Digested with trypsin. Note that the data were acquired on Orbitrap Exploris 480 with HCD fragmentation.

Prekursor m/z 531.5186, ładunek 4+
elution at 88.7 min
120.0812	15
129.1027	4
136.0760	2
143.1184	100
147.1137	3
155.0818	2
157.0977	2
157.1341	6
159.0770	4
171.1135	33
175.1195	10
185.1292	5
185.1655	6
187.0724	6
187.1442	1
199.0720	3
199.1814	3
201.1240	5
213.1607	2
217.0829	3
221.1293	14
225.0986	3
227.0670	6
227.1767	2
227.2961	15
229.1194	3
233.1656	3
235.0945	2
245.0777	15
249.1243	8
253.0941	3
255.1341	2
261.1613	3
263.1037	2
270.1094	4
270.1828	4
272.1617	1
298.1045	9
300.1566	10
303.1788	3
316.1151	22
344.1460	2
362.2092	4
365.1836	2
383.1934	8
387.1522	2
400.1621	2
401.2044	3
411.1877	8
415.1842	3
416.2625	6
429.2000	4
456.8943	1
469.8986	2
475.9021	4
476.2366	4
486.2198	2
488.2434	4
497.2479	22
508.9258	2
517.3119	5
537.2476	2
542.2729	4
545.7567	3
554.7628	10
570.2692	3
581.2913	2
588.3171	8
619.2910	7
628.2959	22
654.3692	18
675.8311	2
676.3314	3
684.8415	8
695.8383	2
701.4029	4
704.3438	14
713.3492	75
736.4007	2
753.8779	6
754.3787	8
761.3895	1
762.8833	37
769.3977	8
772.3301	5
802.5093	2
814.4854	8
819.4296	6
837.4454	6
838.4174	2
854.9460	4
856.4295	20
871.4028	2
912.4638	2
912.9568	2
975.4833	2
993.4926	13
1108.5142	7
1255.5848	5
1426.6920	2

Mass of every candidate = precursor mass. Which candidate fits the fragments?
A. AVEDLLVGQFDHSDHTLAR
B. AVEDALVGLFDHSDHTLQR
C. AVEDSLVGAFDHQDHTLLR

Choose B, AVEDALVGLFDHSDHTLQR. Matched b and y fragment ions: 6 for A, 26 for B and 6 for C.

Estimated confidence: very high, 99%
Peaks accounted for: 120.0812 is immonium F; 129.1027 is int. VG-CO; 143.1184 is a2; 157.0977 is int. VG; 157.1341 is int. AL-CO; 159.0770 is int. DA-CO; 171.1135 is b2; 175.1195 is y1; 185.1292 is int. AL; 185.1655 is int. LV-CO; 187.0724 is int. DA; 201.1240 is int. VE-CO; 213.1607 is int. LV; 217.0829 is int. ED-CO; 225.0986 is int. HS; 227.0670 is int. ED-H2O; 229.1194 is int. VE; 233.1656 is int. LF-CO; 245.0777 is int. ED; 253.0941 is int. DH; 261.1613 is int. LF; 263.1037 is int. FD; 270.1828 is int. LVG; 272.1617 is a3; 298.1045 is int. EDA-H2O; 300.1566 is b3; 303.1788 is y2; 316.1151 is int. EDA; 344.1460 is int. VED; 400.1621 is int. FDH; 415.1842 is b4; 416.2625 is y3; 429.2000 is int. EDAL; 456.8943 is y11+++; 475.9021 is y12+++; 476.2366 is y12+++ isotope; 486.2198 is b5; 488.2434 is y8-H2O++; 497.2479 is y8++; 508.9258 is y13+++; 517.3119 is y4; 545.7567 is y9-H2O++; 554.7628 is y9++; 581.2913 is b6-H2O; 619.2910 is y10-H2O++; 628.2959 is y10++; 654.3692 is y5; 675.8311 is y11-H2O++; 676.3314 is y11-NH3++; 684.8415 is y11++; 704.3438 is y12-H2O++; 713.3492 is y12++; 753.8779 is y13-H2O++; 754.3787 is y13-H2O++ isotope; 762.8833 is y13++; 769.3977 is y6; 819.4296 is y14++; 838.4174 is y7-H2O; 854.9460 is y15++; 856.4295 is y7; 912.4638 is y16++; 975.4833 is y8-H2O; 993.4926 is y8; 1108.5142 is y9; 1255.5848 is y10